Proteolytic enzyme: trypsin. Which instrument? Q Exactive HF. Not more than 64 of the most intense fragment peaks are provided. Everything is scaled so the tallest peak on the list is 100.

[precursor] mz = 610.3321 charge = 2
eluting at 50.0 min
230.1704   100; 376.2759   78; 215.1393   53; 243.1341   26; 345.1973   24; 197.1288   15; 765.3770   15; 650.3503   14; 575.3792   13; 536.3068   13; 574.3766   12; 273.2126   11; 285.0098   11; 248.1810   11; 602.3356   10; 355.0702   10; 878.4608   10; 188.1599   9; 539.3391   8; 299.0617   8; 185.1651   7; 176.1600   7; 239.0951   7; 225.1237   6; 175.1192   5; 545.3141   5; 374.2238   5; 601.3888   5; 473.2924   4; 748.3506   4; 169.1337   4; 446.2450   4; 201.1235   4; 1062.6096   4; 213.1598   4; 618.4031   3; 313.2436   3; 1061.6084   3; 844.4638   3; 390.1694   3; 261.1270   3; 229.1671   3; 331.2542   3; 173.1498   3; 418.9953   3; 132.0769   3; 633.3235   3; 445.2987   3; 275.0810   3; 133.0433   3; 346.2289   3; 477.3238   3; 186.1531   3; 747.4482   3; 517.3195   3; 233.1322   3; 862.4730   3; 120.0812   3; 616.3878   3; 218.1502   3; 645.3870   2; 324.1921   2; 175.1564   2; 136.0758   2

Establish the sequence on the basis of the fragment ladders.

The precursor appears at m/z 610.3321 with charge 2+; its neutral mass is 1218.650 Da.

Series: y; read from: C-terminus; start: water plus a proton (19.018):
y1 376.2759: +357.2581 = K(+229.16)
y2 536.3068: +160.0309 = C(+57.02)
y3 650.3503: +114.0435 = N
y4 765.3770: +115.0267 = D
y5 878.4608: +113.0838 = L/I
End of the y ladder to MH+: 341.20 = unidentified residues

Partial sequence: [341.20]LDNC(cam)K(tmt). Any L could be I.

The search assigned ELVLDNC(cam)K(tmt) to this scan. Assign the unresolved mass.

The gap of 341.20 is ELV, calculated 341.195.
Whole peptide: calculated 1218.648 Da, measured 1218.650.

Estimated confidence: very high
Fragment ions: 133.0433: immonium C(cam); 215.1393: a2; 225.1237: b2-H2O; 230.1704: tag ion; 243.1341: b2; 324.1921: b3-H2O; 376.2759: y1; 536.3068: y2; 633.3235: y3-NH3; 650.3503: y3; 748.3506: y4-NH3; 765.3770: y4; 878.4608: y5